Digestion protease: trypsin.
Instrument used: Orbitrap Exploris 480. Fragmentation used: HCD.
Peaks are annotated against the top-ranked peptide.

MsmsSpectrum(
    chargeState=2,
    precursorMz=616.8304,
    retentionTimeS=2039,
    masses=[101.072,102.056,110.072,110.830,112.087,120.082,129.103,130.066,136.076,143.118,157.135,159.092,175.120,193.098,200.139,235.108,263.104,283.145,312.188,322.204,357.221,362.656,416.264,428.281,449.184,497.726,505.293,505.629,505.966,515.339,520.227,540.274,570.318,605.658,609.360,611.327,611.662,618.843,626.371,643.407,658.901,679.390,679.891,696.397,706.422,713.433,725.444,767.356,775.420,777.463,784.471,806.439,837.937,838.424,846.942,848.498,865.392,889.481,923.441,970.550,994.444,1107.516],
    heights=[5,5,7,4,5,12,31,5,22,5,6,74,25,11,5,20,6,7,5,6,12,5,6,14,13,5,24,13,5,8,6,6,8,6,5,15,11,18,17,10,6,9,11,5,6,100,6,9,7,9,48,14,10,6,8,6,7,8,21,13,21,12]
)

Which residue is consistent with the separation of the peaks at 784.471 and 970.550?
It works out to 186.079, which fits tryptophan (W) (residue mass 186.079).

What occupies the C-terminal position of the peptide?
That is arginine (R).

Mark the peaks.
imm R-NH3 112.087, imm F 120.082, imm W 159.092, y1 175.120, a2 235.108, b2 263.104, y6^2 357.221, b3 449.184, b4 520.227, y6 713.433, y7 784.471, y8 970.550

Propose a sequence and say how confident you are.
DFWAPTLINR (firm)